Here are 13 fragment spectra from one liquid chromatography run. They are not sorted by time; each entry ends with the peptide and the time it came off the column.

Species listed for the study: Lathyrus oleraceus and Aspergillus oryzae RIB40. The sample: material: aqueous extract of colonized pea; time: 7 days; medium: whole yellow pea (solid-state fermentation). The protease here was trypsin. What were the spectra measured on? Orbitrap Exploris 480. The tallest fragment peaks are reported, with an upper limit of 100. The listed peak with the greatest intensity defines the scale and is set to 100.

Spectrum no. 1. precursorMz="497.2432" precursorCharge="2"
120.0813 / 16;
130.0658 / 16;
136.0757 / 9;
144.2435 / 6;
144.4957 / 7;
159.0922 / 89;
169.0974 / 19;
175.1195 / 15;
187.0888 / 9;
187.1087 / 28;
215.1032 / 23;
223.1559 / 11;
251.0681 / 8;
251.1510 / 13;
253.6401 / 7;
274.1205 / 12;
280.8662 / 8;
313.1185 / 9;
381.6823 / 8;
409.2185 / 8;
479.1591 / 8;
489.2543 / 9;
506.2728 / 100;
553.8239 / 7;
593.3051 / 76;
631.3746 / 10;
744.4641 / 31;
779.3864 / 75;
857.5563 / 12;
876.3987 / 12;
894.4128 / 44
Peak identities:
506.27 → y4
159.09 → W immonium
593.31 → y5
779.39 → y6
894.41 → y7
187.11 → a2
215.10 → b2
120.08 → F immonium
175.12 → y1
274.12 → int(WS)
876.40 → y7-H2O
409.22 → y3
381.68 → y6-NH3^2
253.64 → y4^2
Peptide matches: {"VDWSPSFR": "99%"}
tR = 51.2 min

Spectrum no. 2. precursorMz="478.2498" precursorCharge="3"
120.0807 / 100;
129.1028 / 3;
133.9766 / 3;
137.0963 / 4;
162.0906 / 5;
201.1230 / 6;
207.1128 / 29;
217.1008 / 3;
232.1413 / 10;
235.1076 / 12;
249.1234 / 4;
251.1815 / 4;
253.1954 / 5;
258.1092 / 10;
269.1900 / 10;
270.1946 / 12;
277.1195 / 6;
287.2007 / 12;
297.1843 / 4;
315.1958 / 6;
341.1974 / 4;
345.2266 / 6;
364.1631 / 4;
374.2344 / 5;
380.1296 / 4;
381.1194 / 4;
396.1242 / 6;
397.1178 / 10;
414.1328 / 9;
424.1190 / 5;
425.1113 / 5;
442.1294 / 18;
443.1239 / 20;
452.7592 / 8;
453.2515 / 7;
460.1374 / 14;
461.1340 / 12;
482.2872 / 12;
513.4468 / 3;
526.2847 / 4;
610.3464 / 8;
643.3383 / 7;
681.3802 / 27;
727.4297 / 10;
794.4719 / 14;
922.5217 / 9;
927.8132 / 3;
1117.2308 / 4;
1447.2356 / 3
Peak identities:
120.08 → F immonium
207.11 → a2
681.38 → y6
794.47 → y7
482.29 → y4
235.11 → b2
232.14 → y2
258.11 → int(EQ)
922.52 → y8
610.35 → y5
453.25 → y8-NH3^2
643.34 → y11^2
345.23 → y3
277.12 → int(FE)
526.28 → y9^2
364.16 → b3-H2O
341.20 → y6^2
249.12 → int(FE-CO)
217.10 → b2-H2O
Peptide matches: {"FSFEQIAQHIGR": "99%"}
tR = 64.1 min

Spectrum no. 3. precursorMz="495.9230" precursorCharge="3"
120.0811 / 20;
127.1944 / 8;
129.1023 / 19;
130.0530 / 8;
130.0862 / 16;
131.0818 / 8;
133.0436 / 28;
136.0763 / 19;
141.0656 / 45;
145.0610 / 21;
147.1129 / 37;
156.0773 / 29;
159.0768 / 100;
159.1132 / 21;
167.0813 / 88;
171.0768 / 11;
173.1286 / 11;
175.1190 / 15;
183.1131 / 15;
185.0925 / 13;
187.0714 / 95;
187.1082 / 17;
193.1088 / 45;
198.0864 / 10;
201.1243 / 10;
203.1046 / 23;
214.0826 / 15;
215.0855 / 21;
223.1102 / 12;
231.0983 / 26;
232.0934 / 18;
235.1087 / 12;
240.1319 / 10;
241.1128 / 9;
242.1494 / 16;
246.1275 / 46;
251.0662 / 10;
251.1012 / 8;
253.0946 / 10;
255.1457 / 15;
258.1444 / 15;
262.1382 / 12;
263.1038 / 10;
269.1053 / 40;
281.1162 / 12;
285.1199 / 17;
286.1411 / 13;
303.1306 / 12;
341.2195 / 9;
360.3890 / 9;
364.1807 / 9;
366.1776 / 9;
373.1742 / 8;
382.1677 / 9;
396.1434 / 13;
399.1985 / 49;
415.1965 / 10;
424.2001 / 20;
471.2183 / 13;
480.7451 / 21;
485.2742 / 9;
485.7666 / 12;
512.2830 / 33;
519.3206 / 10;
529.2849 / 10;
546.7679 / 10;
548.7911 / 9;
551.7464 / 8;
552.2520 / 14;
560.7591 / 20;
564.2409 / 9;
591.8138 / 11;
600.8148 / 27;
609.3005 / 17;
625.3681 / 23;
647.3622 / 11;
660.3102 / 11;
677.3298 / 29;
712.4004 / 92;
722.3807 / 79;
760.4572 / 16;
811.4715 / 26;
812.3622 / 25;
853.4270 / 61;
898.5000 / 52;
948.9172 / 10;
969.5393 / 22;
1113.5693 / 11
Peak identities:
159.08 → a2
187.07 → b2
712.40 → y6
898.50 → y8
399.20 → y3
147.11 → y1
512.28 → y4
600.81 → y12^2
811.47 → y7
625.37 → y5
969.54 → y9
129.10 → y1-H2O
232.09 → int(SGS)
130.09 → y1-NH3
258.14 → a3
214.08 → int(SGS-H2O)
286.14 → b3
303.13 → int(SGSA)
262.14 → y2
591.81 → y12-H2O^2
548.79 → y11-NH3^2
485.27 → y9^2
366.18 → int(IHD)
373.17 → b4
Peptide matches: {"GEVSGSASVSIIHDK": "99%"}
tR = 33.1 min

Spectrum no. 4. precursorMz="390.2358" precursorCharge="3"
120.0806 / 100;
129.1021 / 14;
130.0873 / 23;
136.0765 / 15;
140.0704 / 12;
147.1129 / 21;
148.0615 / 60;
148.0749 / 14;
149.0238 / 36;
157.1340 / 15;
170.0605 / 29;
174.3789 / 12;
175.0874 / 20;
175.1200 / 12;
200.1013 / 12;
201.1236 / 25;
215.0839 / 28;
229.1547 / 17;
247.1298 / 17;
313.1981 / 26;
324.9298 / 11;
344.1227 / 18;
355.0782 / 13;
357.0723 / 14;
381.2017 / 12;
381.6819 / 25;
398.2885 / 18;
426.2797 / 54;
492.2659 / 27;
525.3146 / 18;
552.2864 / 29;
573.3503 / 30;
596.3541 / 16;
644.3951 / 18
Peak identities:
120.08 → F immonium
426.28 → b4
573.35 → b5
313.20 → b3
130.09 → y1-NH3
147.11 → y1
525.31 → y5
398.29 → a4
596.35 → y6
129.10 → y1-H2O
200.10 → int(AAG)
Peptide matches: {"RGVIFAAGLHK": "99%"}
tR = 35.2 min

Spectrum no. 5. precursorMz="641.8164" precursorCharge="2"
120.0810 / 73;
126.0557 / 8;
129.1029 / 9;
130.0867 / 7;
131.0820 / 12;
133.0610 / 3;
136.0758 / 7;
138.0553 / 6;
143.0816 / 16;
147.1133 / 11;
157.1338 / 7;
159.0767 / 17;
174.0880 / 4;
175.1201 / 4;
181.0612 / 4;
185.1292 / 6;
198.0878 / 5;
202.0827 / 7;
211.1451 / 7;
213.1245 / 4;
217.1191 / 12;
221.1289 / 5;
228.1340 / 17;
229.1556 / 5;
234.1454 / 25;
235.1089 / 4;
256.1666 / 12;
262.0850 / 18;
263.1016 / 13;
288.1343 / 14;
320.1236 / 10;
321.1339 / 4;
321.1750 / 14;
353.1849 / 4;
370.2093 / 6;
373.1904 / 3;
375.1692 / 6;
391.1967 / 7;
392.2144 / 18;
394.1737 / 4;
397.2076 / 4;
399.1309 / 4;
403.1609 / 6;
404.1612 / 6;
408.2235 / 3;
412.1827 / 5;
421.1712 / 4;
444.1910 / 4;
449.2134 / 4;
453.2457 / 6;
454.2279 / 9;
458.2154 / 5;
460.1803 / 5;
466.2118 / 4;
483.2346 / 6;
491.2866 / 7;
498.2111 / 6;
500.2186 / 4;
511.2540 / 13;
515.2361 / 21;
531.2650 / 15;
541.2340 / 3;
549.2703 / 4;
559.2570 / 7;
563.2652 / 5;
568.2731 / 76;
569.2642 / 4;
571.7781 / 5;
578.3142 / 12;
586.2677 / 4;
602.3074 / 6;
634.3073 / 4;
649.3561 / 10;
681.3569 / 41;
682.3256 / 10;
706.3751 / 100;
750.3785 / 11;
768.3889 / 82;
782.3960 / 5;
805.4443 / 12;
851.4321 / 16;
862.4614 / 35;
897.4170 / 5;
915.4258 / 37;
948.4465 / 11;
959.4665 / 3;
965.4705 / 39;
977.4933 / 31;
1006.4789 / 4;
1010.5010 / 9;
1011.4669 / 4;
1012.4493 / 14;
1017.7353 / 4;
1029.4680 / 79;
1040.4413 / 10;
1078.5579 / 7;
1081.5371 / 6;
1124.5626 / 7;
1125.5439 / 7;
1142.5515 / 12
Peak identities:
706.38 → y8
120.08 → F immonium
862.46 → y10
977.49 → y11
234.15 → y2
392.21 → y4
228.13 → int(VGA)
159.08 → b2
288.13 → b3-H2O
321.18 → y3
805.44 → y9
217.12 → y2-NH3
131.08 → a2
578.31 → y6
147.11 → y1
649.36 → y7
320.12 → int(FDG)
129.10 → y1-H2O
1124.56 → y12
130.09 → y1-NH3
491.29 → y5
559.26 → b6-H2O
403.16 → b4-H2O
460.18 → b5-H2O
421.17 → b4
Peptide matches: {"GTFDGVGASVASSK": "99%"}
Probable second peptide in the scan: AAINM[Oxidation]SLGGGYSK (2+), giving b2 143.08, b3 256.17, b4 370.21, y3 397.21, y4 454.23, y5 511.25, y6 568.27, y7 681.36, y8 768.39, y9 915.43, y10 1029.47, y11 1142.55
tR = 37.7 min

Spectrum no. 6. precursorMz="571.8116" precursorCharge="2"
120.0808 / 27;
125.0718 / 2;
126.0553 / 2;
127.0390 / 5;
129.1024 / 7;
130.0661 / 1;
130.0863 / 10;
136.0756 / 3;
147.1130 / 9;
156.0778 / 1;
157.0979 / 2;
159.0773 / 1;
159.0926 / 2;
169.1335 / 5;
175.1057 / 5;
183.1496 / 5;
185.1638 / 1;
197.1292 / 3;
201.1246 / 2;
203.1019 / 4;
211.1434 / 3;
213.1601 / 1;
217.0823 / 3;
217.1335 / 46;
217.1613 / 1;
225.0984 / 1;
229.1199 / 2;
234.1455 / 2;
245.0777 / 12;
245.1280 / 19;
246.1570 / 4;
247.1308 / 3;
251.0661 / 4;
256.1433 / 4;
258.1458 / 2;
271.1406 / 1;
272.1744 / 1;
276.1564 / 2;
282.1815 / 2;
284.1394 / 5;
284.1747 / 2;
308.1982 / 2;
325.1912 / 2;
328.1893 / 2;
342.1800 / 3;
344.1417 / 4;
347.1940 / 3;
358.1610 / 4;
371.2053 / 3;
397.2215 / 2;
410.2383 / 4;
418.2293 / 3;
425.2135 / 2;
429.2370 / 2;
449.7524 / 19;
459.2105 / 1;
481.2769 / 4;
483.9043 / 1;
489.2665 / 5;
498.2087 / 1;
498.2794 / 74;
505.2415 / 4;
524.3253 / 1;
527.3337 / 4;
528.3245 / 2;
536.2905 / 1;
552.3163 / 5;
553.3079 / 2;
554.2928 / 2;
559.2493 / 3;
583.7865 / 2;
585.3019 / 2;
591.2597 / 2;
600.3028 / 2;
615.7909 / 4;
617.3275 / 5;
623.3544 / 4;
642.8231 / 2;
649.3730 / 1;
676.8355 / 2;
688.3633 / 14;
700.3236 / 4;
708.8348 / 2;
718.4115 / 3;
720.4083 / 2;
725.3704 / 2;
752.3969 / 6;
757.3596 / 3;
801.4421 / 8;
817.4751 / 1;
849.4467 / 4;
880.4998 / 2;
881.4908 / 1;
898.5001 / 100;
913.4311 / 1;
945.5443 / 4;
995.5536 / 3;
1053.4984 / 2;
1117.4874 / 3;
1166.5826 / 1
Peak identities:
898.50 → y9
498.28 → y10^2
217.13 → a2
120.08 → F immonium
245.13 → b2
449.75 → y9^2
688.36 → y7
130.09 → y1-NH3
147.11 → y1
801.44 → y8
129.10 → y1-H2O
489.27 → y5
183.15 → int(PL-CO)
552.32 → int(PLAQAA)
617.33 → y6
481.28 → int(PLAQA)
410.24 → int(PLAQ)
211.14 → int(PL)
347.19 → y3
342.18 → b3
995.55 → y10
418.23 → y4
276.16 → y2
282.18 → int(PLA)
258.15 → y2-H2O
308.20 → int(PPL)
600.30 → y6-NH3
271.14 → int(AQA)
Peptide matches: {"FPPLAQAAAEK": "99%"}
Probable second peptide in the scan: TTPWLGM[Oxidation]NVDHDVSK (3+), giving b2 203.10, y2 234.15, y5 585.30, y6 700.32, y8 913.43, y10 1117.49
tR = 44.9 min

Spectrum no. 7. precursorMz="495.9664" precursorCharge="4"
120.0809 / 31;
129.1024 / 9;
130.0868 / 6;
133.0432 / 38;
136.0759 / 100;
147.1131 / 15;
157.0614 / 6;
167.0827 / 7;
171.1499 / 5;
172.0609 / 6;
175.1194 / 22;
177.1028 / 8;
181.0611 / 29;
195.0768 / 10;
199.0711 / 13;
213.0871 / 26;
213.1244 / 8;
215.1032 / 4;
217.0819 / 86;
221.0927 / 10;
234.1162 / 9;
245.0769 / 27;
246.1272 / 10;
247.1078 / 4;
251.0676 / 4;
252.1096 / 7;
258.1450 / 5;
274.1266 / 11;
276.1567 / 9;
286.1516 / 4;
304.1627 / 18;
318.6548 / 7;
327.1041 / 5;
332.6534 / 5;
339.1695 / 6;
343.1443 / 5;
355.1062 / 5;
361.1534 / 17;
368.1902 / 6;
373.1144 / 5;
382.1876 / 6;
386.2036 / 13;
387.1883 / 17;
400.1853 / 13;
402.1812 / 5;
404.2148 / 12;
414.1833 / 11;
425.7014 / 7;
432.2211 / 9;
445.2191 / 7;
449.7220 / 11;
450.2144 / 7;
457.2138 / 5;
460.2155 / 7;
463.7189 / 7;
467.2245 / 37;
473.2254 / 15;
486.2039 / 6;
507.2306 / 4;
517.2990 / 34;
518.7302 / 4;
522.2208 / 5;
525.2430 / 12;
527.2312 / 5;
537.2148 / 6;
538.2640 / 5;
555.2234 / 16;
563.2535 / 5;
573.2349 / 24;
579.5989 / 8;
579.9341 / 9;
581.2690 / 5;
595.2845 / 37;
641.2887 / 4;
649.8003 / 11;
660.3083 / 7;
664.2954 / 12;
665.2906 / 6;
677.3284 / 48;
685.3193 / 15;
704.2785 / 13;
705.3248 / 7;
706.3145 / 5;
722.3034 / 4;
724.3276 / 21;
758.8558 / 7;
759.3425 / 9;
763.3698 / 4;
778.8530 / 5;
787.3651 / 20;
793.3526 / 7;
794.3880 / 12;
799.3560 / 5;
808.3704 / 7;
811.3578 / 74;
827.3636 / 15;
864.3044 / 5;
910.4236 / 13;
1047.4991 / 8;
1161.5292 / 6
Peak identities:
136.08 → Y immonium
217.08 → a2
811.36 → y7
595.28 → y5
467.22 → y3
120.08 → F immonium
245.08 → b2
175.12 → y1
724.33 → y6
787.37 → y14^2
304.16 → y2
685.32 → y12^2
910.42 → y8
525.24 → y14^3
649.80 → y11^2
221.09 → int(YG)
234.12 → y3^2
579.93 → y15^3 13C
1047.50 → y9
579.60 → y15^3
252.11 → int(HN)
793.35 → y7-H2O
758.86 → y13^2
1161.53 → y10
706.31 → y6-H2O
538.26 → y4
778.85 → y14-NH3^2
581.27 → y10^2
457.21 → y12^3
722.30 → b13^2
286.15 → y2-H2O
641.29 → y11-NH3^2
Peptide matches: {"DEYGFAHNHVSEGAYER": "99%"}
tR = 33.7 min

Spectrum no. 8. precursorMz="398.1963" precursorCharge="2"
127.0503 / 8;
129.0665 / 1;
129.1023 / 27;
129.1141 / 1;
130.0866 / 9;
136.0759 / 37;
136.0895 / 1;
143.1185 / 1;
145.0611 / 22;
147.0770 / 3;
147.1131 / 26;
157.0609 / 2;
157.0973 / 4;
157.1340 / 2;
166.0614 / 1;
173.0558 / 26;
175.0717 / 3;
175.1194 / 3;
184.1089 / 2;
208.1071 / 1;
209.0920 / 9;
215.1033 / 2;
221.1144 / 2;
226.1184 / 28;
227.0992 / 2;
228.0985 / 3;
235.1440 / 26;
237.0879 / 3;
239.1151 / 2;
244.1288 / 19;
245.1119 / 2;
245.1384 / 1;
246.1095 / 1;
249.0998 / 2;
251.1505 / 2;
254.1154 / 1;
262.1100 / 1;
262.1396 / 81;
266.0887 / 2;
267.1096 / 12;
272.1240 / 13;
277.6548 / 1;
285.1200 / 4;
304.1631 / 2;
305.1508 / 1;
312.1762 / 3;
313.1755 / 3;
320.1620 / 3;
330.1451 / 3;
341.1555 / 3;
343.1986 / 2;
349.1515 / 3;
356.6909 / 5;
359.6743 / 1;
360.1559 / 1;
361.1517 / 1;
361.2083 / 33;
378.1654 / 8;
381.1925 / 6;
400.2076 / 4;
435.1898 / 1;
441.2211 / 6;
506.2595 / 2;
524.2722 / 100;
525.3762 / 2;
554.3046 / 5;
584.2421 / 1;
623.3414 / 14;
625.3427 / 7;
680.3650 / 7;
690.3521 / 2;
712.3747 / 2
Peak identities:
524.27 → y4
262.14 → y2
136.08 → Y immonium
361.21 → y3
129.10 → y1-H2O
147.11 → y1
173.06 → b2
145.06 → a2
244.13 → a3
623.34 → y5
272.12 → b3
130.09 → y1-NH3
378.17 → int(YVD)
680.37 → y6
157.10 → int(GV)
320.16 → int(GVY)
312.18 → y5^2
245.11 → y2-NH3
343.20 → y3-H2O
506.26 → y4-H2O
215.10 → int(VD)
254.12 → b3-H2O
435.19 → b4
Peptide matches: {"DGVYVDK": "99%"}
tR = 21.9 min

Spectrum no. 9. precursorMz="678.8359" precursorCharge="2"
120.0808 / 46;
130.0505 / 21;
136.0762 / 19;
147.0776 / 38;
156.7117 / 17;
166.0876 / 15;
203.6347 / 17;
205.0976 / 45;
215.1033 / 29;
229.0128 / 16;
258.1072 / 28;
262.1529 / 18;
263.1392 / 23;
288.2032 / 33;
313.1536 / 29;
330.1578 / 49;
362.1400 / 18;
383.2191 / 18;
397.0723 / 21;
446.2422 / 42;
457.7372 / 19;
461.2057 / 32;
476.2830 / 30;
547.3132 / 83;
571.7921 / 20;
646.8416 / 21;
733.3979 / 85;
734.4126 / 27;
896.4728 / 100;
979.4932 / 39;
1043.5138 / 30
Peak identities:
896.47 → y7
733.40 → y6
547.31 → y5
461.21 → b4
476.28 → y4
1043.51 → y8
215.10 → b2
646.84 → p-CH4SO^2
571.79 → y9^2
136.08 → Y immonium
362.14 → int(DVM[Oxidation])
262.15 → y2
Peptide matches: {"VDVM[Oxidation]YWATISR": "99%"}
tR = 59.3 min

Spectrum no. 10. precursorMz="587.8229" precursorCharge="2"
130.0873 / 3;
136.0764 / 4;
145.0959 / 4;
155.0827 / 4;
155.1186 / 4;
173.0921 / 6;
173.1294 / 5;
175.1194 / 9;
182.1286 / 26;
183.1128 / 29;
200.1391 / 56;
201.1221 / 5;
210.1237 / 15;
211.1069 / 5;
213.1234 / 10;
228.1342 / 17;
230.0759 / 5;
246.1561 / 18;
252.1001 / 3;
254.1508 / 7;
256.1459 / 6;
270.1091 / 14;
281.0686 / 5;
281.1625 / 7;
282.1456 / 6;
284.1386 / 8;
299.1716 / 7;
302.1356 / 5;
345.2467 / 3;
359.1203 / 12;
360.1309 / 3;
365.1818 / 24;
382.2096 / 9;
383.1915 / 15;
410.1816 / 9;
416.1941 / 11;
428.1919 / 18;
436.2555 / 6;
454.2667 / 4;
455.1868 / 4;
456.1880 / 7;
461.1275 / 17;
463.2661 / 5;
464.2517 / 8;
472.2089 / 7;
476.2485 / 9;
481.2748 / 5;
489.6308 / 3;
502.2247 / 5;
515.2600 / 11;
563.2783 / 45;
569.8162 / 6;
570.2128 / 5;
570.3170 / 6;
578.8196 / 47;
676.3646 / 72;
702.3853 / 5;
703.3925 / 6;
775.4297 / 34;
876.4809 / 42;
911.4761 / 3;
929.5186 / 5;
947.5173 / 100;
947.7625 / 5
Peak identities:
947.52 → y9
676.36 → y6
200.14 → a2
578.82 → p-H2O^2
563.28 → y5
876.48 → y8
775.43 → y7
183.11 → int(TV-H2O)
246.16 → y2
228.13 → b2
210.12 → b2-H2O
383.19 → b4-NH3
382.21 → b4-H2O
175.12 → y1
476.25 → y4
281.16 → b3-H2O
299.17 → b3
173.09 → int(AT)
282.15 → y5^2
302.14 → int(TEA)
481.27 → b5-H2O
201.12 → int(TV)
211.11 → b2-NH3
173.13 → int(TV-CO)
929.52 → y9-H2O
155.08 → int(AT-H2O)
145.10 → int(AT-CO)
911.48 → b9-H2O
Peptide matches: {"QVATVISTEAR": "99%"}
tR = 33.4 min

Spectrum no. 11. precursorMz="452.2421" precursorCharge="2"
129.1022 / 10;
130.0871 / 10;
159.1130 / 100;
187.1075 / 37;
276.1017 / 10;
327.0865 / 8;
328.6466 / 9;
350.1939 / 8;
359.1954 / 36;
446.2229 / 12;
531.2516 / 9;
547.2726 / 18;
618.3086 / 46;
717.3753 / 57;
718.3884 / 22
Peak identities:
159.11 → a2
717.38 → y7
618.31 → y6
187.11 → b2
359.20 → y3
547.27 → y5
446.22 → y4
129.10 → y1-H2O
130.09 → y1-NH3
Peptide matches: {"SVVATSPDK": "99%"}
tR = 17.4 min

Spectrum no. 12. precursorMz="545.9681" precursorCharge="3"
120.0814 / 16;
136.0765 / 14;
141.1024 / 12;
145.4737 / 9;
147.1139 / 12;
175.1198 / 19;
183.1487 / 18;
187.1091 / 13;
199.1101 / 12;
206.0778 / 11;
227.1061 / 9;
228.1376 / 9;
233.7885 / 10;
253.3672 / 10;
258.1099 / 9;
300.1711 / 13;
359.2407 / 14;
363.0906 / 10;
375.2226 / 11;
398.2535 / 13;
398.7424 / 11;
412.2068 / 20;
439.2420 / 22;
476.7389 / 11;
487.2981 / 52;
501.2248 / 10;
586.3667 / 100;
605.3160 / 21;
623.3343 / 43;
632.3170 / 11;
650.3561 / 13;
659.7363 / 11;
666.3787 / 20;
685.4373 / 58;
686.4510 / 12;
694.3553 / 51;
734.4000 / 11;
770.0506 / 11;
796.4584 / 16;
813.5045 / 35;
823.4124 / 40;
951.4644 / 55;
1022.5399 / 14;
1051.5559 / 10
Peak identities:
586.37 → y5
685.44 → y6
951.46 → b9
487.30 → y4
694.36 → b7
623.33 → b6
823.41 → b8
813.50 → y7
439.24 → b4
605.32 → b6-H2O
412.21 → b8^2
175.12 → y1
796.46 → y7-NH3
359.24 → y3
398.74 → y7-NH3^2
258.11 → int(EQ)
Peptide matches: {"NRPAPSAEQVVQALR": "99%"}
tR = 48.9 min

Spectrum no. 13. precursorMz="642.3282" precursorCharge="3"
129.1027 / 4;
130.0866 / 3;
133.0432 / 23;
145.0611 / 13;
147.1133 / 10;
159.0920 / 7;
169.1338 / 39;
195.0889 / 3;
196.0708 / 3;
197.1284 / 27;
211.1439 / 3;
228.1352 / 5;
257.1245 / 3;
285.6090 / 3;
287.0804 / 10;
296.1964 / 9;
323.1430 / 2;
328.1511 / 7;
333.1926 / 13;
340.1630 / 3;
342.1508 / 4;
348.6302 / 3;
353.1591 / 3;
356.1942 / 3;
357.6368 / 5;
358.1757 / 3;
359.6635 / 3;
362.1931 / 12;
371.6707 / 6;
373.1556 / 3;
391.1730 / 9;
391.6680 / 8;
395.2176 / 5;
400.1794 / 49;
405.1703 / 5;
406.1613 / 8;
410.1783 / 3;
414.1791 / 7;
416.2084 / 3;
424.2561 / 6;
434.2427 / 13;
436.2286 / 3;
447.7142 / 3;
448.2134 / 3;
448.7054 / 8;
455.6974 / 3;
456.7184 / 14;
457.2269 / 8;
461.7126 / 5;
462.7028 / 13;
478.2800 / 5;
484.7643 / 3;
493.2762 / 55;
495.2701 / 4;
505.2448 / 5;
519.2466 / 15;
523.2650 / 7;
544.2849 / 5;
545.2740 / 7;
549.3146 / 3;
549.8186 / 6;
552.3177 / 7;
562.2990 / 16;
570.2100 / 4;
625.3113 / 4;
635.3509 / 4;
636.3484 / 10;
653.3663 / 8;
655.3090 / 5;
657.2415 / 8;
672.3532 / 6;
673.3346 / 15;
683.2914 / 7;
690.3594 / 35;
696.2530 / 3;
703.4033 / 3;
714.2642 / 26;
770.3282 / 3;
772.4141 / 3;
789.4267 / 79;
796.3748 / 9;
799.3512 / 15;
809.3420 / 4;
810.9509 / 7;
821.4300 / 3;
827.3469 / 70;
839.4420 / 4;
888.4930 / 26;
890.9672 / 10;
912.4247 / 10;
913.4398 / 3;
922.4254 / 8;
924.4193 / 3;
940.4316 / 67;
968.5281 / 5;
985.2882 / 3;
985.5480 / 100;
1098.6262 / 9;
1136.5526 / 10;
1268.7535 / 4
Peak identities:
985.55 → y8
789.43 → y6
827.35 → b9
940.43 → b10
493.28 → y8^2
169.13 → int(PV-CO)
690.36 → y5
197.13 → int(PV)
888.49 → y7
714.26 → b8
133.04 → C(cam) immonium
562.30 → y4
519.25 → b11^2
799.35 → a9
673.33 → y5-NH3
333.19 → y2
434.24 → y3
145.06 → b2
287.08 → b3-H2O
147.11 → y1
1136.55 → b12
890.97 → y16^2
296.20 → int(PVV)
1098.63 → y9
657.24 → b7
653.37 → int(PVVQQT)
922.43 → b10-H2O
159.09 → W immonium
545.27 → y4-NH3
552.32 → int(PVVQQ)
810.95 → y15^2
414.18 → b9^2
672.35 → y5-H2O
424.26 → int(PVVQ)
549.82 → y9^2
461.71 → b10-H2O^2
968.53 → y8-NH3
357.64 → b8^2
544.28 → y4-H2O
395.22 → y6^2
228.14 → int(VQ)
405.17 → b9-H2O^2
809.34 → b9-H2O
129.10 → y1-H2O
703.40 → y12^2
696.25 → b8-H2O
257.12 → int(QQ)
348.63 → b8-H2O^2
130.09 → y1-NH3
340.16 → int(QQT-H2O)
484.76 → y8-NH3^2
356.19 → int(VQQ)
211.14 → int(LP)
353.16 → int(SAGH)
358.18 → int(QQT)
195.09 → int(GH)
Peptide matches: {"GSC[Carbamidomethyl]SAGHGILPVVQQTWK": "99%"}
tR = 55.2 min